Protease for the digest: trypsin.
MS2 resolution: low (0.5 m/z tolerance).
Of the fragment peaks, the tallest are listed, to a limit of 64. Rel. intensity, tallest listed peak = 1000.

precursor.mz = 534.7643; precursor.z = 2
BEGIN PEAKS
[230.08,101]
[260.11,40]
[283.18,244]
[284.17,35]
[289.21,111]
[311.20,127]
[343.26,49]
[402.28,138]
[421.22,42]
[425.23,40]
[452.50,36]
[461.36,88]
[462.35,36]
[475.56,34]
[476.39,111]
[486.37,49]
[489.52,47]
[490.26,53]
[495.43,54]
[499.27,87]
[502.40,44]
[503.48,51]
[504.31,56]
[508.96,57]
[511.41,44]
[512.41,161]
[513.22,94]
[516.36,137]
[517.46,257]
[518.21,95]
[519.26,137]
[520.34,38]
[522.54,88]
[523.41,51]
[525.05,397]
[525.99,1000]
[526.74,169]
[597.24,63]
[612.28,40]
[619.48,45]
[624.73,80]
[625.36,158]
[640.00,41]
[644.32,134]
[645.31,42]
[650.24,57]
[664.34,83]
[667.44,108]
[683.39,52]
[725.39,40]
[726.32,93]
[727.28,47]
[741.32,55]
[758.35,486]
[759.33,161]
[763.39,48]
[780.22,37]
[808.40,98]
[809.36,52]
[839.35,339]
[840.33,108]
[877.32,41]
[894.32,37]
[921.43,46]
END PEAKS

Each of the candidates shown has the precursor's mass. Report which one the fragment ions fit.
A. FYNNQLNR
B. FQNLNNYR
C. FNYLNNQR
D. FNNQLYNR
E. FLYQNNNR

Option A: FYNNQLNR.

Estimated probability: 99%
Fragment ions: 283.18 = a2, 289.21 = y2, 311.20 = b2, 402.28 = y3, 425.23 = b3, 461.36 = y7^2+, 525.99 = parent-H2O^2+, 644.32 = y5, 645.31 = y5 13C, 650.24 = b5-NH3, 667.44 = b5, 741.32 = y6-NH3, 758.35 = y6, 759.33 = y6 13C, 763.39 = b6-NH3, 921.43 = y7